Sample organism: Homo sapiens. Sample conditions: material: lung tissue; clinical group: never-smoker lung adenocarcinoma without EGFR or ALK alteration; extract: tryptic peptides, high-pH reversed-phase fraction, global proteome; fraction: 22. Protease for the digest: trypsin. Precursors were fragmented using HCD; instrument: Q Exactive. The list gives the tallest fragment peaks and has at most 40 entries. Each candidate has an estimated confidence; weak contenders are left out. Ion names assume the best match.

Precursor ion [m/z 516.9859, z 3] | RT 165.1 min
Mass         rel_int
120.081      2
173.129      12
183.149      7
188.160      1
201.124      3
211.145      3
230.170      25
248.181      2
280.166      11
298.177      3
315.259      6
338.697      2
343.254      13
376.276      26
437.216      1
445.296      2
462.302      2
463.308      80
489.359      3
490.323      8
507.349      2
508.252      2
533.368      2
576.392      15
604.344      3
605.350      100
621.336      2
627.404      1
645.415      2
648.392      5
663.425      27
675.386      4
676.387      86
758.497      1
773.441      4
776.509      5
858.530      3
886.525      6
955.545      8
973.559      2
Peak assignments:
  120.081 imm F
  173.129 int(LS-CO)
  183.149 int(PL-CO)
  201.124 int(LS)
  211.145 int(PL)
  230.170 whole tag
  280.166 int(PLS-H2O)
  298.177 int(PLS)
  315.259 a1
  343.254 b1
  376.276 y1
  445.296 y2-H2O
  463.308 y2
  490.323 b2
  576.392 y3
  605.350 b3
  645.415 y4-H2O
  648.392 a4
  663.425 y4
  676.387 b4
  758.497 y5-H2O
  773.441 b5
  776.509 y5
  858.530 a6
  886.525 b6
  955.545 b7-H2O
  973.559 b7
Suggested sequence: (tmt)-LFDAPLSISK(tmt), probability 99%
Monoisotopic mass: 1547.9329 Da
Mass error: +1.9 ppm
Explained intensity: 94%
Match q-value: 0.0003
Measured neutral mass: 1547.936 Da